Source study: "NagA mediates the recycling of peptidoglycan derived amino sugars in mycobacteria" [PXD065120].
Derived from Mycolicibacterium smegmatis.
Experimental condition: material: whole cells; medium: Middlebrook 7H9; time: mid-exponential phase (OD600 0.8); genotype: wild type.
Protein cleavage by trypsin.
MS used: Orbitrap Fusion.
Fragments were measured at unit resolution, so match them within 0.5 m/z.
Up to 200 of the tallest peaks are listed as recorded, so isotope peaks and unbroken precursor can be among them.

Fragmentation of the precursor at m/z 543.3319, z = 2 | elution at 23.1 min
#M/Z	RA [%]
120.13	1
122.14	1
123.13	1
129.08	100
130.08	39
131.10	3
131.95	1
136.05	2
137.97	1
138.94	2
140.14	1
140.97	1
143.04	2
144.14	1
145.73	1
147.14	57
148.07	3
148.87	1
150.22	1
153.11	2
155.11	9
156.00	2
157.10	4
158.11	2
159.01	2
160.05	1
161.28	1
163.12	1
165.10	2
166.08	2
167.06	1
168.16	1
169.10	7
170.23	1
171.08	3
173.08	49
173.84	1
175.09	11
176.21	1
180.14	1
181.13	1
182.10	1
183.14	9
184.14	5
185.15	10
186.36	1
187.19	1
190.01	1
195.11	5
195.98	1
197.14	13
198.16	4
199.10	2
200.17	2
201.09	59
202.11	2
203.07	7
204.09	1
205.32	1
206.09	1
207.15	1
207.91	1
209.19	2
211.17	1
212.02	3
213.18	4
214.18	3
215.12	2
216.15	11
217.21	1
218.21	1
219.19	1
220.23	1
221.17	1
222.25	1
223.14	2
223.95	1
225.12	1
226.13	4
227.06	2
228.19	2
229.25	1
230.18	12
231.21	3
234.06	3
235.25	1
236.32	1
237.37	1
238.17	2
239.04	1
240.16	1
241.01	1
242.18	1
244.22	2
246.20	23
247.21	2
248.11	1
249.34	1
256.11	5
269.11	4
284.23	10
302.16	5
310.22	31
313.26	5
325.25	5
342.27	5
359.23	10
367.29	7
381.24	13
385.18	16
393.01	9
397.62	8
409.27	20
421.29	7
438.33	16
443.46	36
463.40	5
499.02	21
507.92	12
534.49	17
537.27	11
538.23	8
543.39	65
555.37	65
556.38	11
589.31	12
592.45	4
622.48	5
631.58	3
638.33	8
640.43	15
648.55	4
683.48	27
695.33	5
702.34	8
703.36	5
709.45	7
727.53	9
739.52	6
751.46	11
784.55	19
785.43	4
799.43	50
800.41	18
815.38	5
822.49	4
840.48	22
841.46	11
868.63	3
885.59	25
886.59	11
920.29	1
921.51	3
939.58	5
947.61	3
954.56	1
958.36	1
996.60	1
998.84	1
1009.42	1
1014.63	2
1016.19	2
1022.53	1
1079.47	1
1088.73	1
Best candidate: AETTKPVLVK [very strong, 99%]
Chemical formula: C49H88N12O15
Theoretical neutral mass: 1084.6492 Da
Mass error: +0.0 ppm
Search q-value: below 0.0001
Protein match: Dihydroorotate dehydrogenase (quinone) (pyrD, A0QZY9)
Location: 204-213
Species: Mycolicibacterium smegmatis
Ions assigned:
129.08  y1-H2O
147.14  y1
173.08  a2
183.14  b2-H2O
201.09  b2
246.20  y2
284.23  b3-H2O
302.16  b3
359.23  y3
385.18  b4-H2O
393.01  y7²⁺
443.46  y8²⁺
507.92  y9²⁺
534.49  precursor-H2O²⁺
555.37  y5
556.38  y5 M+1
683.48  y6
709.45  b7-H2O
727.53  b7
784.55  y7
785.43  y7 M+1
822.49  b8-H2O
840.48  b8
841.46  b8 M+1
868.63  y8-NH3
885.59  y8
886.59  y8 M+1
921.51  b9-H2O
939.58  b9
1014.63  y9